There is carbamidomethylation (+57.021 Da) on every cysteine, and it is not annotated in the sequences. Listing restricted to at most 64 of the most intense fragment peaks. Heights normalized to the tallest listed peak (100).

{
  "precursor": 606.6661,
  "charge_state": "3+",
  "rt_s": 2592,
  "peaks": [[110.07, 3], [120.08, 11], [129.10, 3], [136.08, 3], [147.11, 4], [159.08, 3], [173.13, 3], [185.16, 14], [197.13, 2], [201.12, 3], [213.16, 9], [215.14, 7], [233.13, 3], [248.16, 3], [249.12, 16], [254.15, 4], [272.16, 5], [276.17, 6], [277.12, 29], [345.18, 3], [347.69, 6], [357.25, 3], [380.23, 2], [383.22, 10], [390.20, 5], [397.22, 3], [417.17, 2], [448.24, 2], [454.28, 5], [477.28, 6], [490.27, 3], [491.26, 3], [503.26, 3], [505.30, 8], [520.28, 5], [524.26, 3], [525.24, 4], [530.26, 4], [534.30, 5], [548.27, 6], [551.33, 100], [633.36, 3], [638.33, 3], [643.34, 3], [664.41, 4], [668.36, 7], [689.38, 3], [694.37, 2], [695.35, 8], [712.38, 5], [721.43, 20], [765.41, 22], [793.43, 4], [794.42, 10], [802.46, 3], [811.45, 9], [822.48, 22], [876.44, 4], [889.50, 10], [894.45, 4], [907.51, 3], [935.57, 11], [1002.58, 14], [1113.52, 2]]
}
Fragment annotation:
y1 +K 147.11
y2 +T 248.16
y5 +SGL 505.30
y6 +Y 668.36
y7 +P 765.41
y7^2 383.22
y8 +E 894.45
b6 712.38
b7 +V 811.45
y1-H2O 129.10
y4-NH3^2 201.12
y8-H2O 876.44
b4-H2O 524.26
b4-NH3 525.24
b5-NH3 638.33
b6-H2O 694.37
b6-NH3 695.35
b6-H2O^2 347.69
b7-H2O 793.43
b7-NH3 794.42
b7-H2O^2 397.22
b8-NH3 907.51
internal GLT-H2O 254.15
internal GLT 272.16
immonium H 110.07
immonium Y 136.08
Leading candidate: QLYHLGVIEPYSGLTK [99%]
Modifications: none
Precursor mass error: +2.3 ppm
Share of listed intensity explained: 28%
Protein match: ATP-dependent RNA helicase A (DHX9, Q28141)
Residues: 246-261
Organism: Bos taurus
Measured neutral mass: 1816.976 Da

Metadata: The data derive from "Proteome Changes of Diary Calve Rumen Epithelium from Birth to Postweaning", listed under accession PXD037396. Taxonomy: Bos taurus. Sample conditions: strain: Holstein; material: rumen epithelium. Protein digestion was performed with trypsin. Tandem mass spectra were obtained on Q Exactive HF by means of HCD fragmentation.